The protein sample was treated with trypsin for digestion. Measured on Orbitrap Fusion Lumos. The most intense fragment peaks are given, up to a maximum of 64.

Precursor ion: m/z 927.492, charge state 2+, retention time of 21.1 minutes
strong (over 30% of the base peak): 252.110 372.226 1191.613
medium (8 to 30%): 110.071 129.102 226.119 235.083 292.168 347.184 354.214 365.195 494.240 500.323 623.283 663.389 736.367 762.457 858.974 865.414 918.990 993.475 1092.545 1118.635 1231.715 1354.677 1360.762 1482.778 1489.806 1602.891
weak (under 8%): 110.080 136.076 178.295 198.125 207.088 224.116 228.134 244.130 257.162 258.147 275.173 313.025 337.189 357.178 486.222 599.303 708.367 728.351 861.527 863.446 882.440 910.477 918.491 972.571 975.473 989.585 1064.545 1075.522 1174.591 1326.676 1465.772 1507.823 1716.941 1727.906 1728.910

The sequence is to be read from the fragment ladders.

Neutral precursor mass: 1852.969 Da, from m/z 927.492 at charge 2+.

y series (read from the C-terminus; start 19.018, water plus a proton):
y2 275.173: +256.155 = tentatively K + Q, order unknown
y3 372.226: +97.053 = P
y4 500.323: +128.097 = K
y5 663.389: +163.066 = Y
y6 762.457: +99.068 = V
y7 861.527: +99.070 = V
y8 989.585: +128.058 = Q
y9 1118.635: +129.050 = E
y10 1231.715: +113.080 = L/I
y11 1360.762: +129.047 = E
y12 1489.806: +129.044 = E
y13 1602.891: +113.085 = L/I
y14 1716.941: +114.050 = N
Mass difference, last y ion to MH+: 137.04 = H

Start at 1.007 (a proton) and follow the b series from the N-terminus:
b2 252.110: +251.103 = tentatively H + N, order unknown
b3 365.195: +113.085 = L/I
b4 494.240: +129.045 = E
b5 623.283: +129.043 = E
b6 736.367: +113.084 = L/I
b7 865.414: +129.047 = E
b8 993.475: +128.061 = Q
b9 1092.545: +99.070 = V
b10 1191.613: +99.068 = V
b11 1354.677: +163.064 = Y
b12 1482.778: +128.101 = K
Final b -> MH+ less water: 353.19 = residues left unassigned

Partial sequence: HNLEELEQVVYKP<256.155>. Read L as L or I.

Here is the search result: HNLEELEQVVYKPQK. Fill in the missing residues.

Gap 256.155 -> QK (256.154)
Peptide mass: 1852.968 Da (calculated).

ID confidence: firm, 99%
Explained peaks:
110.071: Imm-H
129.102: y1-H2O
136.076: Imm-Y
198.125: internal PQ-CO
224.116: a2
226.119: internal PQ
228.134: internal NL
235.083: b2-NH3
252.110: b2
257.162: y2-H2O
258.147: y2-NH3
275.173: y2
292.168: internal YK
347.184: b3-H2O
354.214: y3-H2O
357.178: internal NLE
365.195: b3
372.226: y3
486.222: internal NLEE
494.240: b4
500.323: y4
623.283: b5
663.389: y5
736.367: b6
762.457: y6
858.974: y14^2
861.527: y7
865.414: b7
918.491: precursor-H2O^2
918.990: precursor-NH3^2
972.571: y8-NH3
975.473: b8-H2O
989.585: y8
993.475: b8
1064.545: a9
1075.522: b9-NH3
1092.545: b9
1118.635: y9
1174.591: b10-NH3
1191.613: b10
1231.715: y10
1326.676: a11
1354.677: b11
1360.762: y11
1482.778: b12
1489.806: y12
1602.891: y13
1716.941: y14